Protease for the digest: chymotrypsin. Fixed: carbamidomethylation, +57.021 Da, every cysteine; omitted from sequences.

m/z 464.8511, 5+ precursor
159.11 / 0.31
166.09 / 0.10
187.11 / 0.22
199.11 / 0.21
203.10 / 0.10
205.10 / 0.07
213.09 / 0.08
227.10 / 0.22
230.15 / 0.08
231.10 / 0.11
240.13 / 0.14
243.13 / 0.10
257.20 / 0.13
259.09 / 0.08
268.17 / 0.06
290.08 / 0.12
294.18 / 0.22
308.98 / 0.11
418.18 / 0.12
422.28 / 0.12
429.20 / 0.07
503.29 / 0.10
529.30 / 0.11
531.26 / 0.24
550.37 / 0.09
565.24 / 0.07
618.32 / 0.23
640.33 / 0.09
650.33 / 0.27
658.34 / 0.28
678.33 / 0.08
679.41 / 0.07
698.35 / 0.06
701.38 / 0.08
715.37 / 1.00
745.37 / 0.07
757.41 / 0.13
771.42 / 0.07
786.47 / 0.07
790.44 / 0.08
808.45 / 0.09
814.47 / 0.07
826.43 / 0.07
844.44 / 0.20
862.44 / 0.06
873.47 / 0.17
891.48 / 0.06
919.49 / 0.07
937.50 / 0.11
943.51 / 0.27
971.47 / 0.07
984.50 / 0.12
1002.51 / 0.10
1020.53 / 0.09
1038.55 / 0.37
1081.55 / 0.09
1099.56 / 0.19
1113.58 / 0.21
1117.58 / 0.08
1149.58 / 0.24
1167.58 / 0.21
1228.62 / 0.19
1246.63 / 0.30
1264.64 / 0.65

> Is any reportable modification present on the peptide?
No reportable modification.

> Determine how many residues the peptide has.
Length: 20 residues.

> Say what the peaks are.
1264.64 y10; 1038.55 y8; 159.11 a2; 1246.63 y10-H2O; 943.51 b9; 1149.58 y9-H2O; 187.11 b2; 294.18 y2; 1167.58 y9; 422.28 y3; 937.50 y7; 166.09 y1; 1020.53 y8-H2O; 808.45 y6; 550.37 y4; 701.38 b7; 790.44 y6-H2O; 814.47 b8; 429.20 internal EGLE; 679.41 y5; 919.49 y7-H2O; 745.37 y12-NH3^2+; 786.47 a8; 268.17 b3-H2O

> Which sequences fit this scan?
VSVTKEGLELPETEEEKKKF
Chance of being right: 99%

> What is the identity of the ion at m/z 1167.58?
For m/z 1167.58, the assignment is y9: the last 9 residues (ETEEEKKKF), charge 1+.

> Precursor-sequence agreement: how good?
The calculated m/z comes out at 464.8515, for an error of -0.8 ppm.